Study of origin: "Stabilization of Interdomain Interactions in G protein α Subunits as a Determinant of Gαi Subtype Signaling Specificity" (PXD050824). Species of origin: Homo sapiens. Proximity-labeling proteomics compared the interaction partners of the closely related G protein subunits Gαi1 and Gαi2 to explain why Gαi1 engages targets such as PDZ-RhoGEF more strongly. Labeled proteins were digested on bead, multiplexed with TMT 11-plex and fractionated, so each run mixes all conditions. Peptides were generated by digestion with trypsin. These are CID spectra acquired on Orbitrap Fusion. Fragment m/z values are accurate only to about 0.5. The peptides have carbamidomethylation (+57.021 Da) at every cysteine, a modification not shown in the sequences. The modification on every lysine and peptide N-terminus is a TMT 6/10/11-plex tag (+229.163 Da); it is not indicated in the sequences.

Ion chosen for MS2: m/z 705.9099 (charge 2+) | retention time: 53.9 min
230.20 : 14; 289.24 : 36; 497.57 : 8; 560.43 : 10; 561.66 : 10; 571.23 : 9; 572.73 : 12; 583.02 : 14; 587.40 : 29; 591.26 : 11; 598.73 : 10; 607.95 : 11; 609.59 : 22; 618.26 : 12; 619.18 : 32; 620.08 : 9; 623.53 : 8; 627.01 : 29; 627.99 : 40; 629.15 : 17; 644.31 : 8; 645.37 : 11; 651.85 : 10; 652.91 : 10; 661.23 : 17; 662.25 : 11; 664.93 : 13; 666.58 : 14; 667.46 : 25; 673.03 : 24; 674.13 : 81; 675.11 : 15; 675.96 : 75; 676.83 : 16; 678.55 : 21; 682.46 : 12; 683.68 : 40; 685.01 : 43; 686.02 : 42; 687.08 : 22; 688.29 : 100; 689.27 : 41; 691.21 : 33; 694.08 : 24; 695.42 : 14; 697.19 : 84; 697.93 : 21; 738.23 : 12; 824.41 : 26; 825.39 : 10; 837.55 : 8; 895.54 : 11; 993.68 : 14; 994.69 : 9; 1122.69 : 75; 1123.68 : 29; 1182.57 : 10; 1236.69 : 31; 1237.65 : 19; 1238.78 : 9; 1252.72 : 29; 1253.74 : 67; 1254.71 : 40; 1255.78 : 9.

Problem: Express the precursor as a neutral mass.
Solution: With 1.00728 as the proton mass, (m/z − 1.00728) × 2 = 1409.805 Da.

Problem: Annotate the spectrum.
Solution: y2 +NR at 289.24, y7 at 824.41, b1 +K at 587.40, b3 +SY at 837.55, b5 +GV at 993.68, b5²⁺ at 497.57, b6 +E at 1122.69, b7 +N at 1236.69, p-H2O²⁺ at 697.19, y7 M+1 at 825.39, b5 M+1 at 994.69, b6 M+1 at 1123.68, b7 M+1 at 1237.65

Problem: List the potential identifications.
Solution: KSYGVENR [95%]

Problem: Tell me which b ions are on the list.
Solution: b1, b3, b5, b6 and b7.

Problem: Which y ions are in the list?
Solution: y2 and y7.

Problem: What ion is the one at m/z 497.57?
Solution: m/z 497.57 is due to b5²⁺, that is, the first 5 residues (KSYGV), charge 2+.